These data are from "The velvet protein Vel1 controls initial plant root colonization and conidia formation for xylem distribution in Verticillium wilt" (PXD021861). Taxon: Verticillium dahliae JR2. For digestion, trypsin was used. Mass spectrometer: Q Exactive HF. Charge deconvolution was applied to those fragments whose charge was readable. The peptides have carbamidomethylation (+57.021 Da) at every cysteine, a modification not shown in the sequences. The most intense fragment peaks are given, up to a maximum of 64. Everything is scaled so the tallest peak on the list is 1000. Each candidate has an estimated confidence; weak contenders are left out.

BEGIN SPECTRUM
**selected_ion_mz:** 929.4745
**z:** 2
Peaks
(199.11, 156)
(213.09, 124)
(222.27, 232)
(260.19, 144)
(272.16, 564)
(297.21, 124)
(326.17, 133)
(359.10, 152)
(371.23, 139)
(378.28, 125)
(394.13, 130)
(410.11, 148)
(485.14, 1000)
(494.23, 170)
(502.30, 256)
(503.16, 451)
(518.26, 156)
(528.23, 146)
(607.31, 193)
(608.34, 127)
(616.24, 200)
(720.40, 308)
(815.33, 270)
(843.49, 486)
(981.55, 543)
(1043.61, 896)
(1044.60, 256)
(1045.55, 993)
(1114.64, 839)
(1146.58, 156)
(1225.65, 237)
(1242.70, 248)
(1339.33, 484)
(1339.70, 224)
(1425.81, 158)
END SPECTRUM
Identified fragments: y2 = 260.19; y4 = 502.30; y7 = 843.49; y9 = 1043.61; y10 = 1114.64; y11 = 1242.70; b3 = 359.10; b5 = 503.16; b6 = 616.24; b8 = 815.33; y3-17 = 371.23; b5-18 = 485.14; int(ASI) = 272.16
Potential peptides:
- (-17.03)-QCSSGLQASIDIINQIK	99%
Elemental formula: C78H132N22O28S
Precursor error: +2.3 ppm
Share of listed intensity explained: 51%
Backbone bonds with an ion: 8 of 16
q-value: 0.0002
Residues whose order the peaks leave open: Q1-S3, S4-G5, S9-I10, D11-I13, N14-Q15, I16-K17